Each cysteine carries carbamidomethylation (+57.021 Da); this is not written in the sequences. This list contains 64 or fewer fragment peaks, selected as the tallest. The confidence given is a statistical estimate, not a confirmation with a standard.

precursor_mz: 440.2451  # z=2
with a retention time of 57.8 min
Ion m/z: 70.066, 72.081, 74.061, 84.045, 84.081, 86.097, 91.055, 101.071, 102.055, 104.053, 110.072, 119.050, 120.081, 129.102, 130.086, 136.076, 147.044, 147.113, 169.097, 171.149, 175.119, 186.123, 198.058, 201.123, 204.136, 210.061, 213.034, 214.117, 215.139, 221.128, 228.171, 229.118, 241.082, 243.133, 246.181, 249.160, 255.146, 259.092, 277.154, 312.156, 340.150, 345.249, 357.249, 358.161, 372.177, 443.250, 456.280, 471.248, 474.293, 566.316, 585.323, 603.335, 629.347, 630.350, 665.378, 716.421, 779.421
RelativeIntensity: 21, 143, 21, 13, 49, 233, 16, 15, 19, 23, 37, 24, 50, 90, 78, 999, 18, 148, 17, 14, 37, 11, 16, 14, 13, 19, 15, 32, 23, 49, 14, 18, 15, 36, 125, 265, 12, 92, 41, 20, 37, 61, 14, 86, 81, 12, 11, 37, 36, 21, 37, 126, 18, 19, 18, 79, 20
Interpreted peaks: 147.113 y(1), 246.181 y(2), 345.249 y(3), 474.293 y(4), 603.335 y(5), 716.421 y(6), 277.154 b(2), 129.102 y(1)-H2O, 130.086 y(1)-NH3, 228.171 y(2)-H2O, 456.280 y(4)-H2O, 585.323 y(5)-H2O, 249.160 a(2), 201.123 EV-CO internal, 215.139 LE-CO internal, 229.118 EV internal, 241.082 EE-H2O internal, 243.133 LE internal, 259.092 EE internal, 340.150 EEV-H2O internal, 358.161 EEV internal, 372.177 LEE internal, 471.248 LEEV internal, 72.081 imm(V), 84.045 imm(E-H2O), 84.081 imm(K-NH3), 86.097 imm(L/I), 102.055 imm(E), 136.076 imm(Y)
Best candidate: YLEEVVK (99%)
Chemical formula: C41H66N8O13
Precursor mass error: +0.8 ppm
Matched intensity: 83%
Cleavages seen: 6 of 6
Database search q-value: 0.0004

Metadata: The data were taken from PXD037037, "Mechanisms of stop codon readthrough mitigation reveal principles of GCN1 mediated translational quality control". The study covers Caenorhabditis elegans and Homo sapiens. The proteins underwent trypsin digestion. Fragmentation: HCD; instrument: Q Exactive HF.